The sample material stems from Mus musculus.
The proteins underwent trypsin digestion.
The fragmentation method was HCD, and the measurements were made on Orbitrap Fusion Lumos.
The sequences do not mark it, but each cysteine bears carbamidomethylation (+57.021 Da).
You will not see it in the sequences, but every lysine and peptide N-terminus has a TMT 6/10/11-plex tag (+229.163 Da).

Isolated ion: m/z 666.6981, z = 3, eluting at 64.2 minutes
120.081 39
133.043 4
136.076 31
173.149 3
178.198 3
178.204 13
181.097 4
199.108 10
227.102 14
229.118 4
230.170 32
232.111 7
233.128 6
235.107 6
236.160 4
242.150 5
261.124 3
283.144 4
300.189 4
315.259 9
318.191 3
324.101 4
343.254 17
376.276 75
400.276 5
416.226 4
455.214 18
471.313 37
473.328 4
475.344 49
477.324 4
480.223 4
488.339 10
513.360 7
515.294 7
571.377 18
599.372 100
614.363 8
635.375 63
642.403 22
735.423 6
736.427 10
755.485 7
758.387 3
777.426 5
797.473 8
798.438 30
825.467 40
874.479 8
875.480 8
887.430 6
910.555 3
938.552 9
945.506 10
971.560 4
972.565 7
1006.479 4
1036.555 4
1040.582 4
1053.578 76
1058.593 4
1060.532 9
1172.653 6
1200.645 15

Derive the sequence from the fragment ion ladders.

Precursor m/z = 666.6981, charge = 3+, neutral mass = 1997.072 Da.

y series, reading in from the C-terminus, initial value water plus a proton (19.018):
y1 376.276: +357.258 = K(+229.16)
y2 475.344: +99.068 = V
y3 635.375: +160.031 = C(+57.02)
y4 798.438: +163.063 = Y
y5 945.506: +147.068 = F
y6 1060.532: +115.026 = D
From the final y ion to the full peptide (MH+): 937.55 = an unassigned stretch

b series | from N-terminus | start H+ (1.007):
b1 343.254: +342.247 = L/I with the terminal +229.16
b2 471.313: +128.059 = Q
b3 599.372: +128.059 = Q
b5 825.467: +226.095 = possibly E + P (order not shown)
b6 938.552: +113.085 = L/I
b7 1053.578: +115.026 = D
b8 1200.645: +147.067 = F

Partial sequence: LQQ[gap 226.095]LDFYCVK. Each L may be isoleucine.

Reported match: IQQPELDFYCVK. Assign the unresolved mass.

226.095: PE, 226.095 by calculation
Peptide mass: 1997.070 Da (calculated).

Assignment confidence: very high
Assignments:
* 120.081 = immonium F
* 133.043 = immonium C(cam)
* 136.076 = immonium Y
* 199.108 = internal PE-CO
* 227.102 = internal PE
* 229.118 = internal LD
* 230.170 = cleaved tag
* 315.259 = a1
* 318.191 = y3(2+)
* 324.101 = internal YC
* 343.254 = b1
* 376.276 = y1
* 455.214 = internal PELD
* 471.313 = b2
* 475.344 = y2
* 571.377 = a3
* 599.372 = b3
* 635.375 = y3
* 797.473 = a5
* 798.438 = y4
* 825.467 = b5
* 910.555 = a6
* 938.552 = b6
* 945.506 = y5
* 1036.555 = b7-NH3
* 1053.578 = b7
* 1060.532 = y6
* 1172.653 = a8
* 1200.645 = b8
Probable co-eluting peptide: IGIELTDSPYVVASM[+15.9949]R [z=3] - b2 400.276, y4 480.223, b3 513.360, b4 642.403, b5 755.485, b7 971.560, b8 1058.593